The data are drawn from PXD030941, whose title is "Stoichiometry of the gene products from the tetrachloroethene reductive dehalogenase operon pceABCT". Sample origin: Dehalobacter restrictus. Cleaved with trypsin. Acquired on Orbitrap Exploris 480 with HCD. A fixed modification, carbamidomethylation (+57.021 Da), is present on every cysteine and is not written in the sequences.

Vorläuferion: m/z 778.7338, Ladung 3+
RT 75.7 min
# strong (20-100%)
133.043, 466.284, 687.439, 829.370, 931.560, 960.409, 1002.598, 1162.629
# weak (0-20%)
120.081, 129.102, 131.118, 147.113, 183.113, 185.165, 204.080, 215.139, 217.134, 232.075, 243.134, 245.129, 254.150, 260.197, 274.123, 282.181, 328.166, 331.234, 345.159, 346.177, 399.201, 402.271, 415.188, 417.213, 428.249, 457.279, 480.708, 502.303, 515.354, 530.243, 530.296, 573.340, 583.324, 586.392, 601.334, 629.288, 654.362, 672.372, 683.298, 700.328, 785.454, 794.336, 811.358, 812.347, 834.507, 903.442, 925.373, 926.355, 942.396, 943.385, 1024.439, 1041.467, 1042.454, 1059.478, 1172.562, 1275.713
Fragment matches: 120.081 (immonium F) | 129.102 (y_1-H2O) | 133.043 (immonium C(cam)) | 147.113 (y_1) | 204.080 (internal-CA-CO) | 215.139 (a_2) | 217.134 (internal-PF-CO) | 232.075 (internal-CA) | 243.134 (b_2) | 245.129 (internal-PF) | 260.197 (y_2) | 274.123 (internal-IC) | 328.166 (internal-PFT-H2O) | 331.234 (y_3) | 345.159 (internal-ICA) | 346.177 (internal-PFT) | 402.271 (y_4) | 417.213 (internal-APFT) | 457.279 (y_9-H2O++) | 466.284 (y_9++) | 515.354 (y_5) | 530.296 (internal-PFTAL) | 586.392 (y_6) | 601.334 (internal-PFTALA) | 629.288 (b_6) | 683.298 (b_7-NH3) | 687.439 (y_7) | 700.328 (b_7) | 811.358 (b_8-H2O) | 812.347 (b_8-NH3) | 829.370 (b_8) | 834.507 (y_8) | 931.560 (y_9) | 942.396 (b_9-H2O) | 943.385 (b_9-NH3) | 960.409 (b_9) | 1002.598 (y_10) | 1041.467 (b_10-H2O) | 1042.454 (b_10-NH3) | 1059.478 (b_10) | 1162.629 (y_11) | 1172.562 (b_11) | 1275.713 (y_12)
First choice: LENGTNAEMVICAPFTALAALK
Reliability: secure
Modifications: only the fixed ones
Chemical formula: C102H168N26O32S2
Calculated monoisotopic mass: 2333.1759 Da
Mass error: +1.6 ppm
Explained intensity: 84%
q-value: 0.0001
Protein match: Triosephosphate isomerase (tpiA, A0A857DL47)
Position in protein: 34-55
Protein's organism: Dehalobacter restrictus
Order not fixed by the main ion series: L1-E2, N3-N6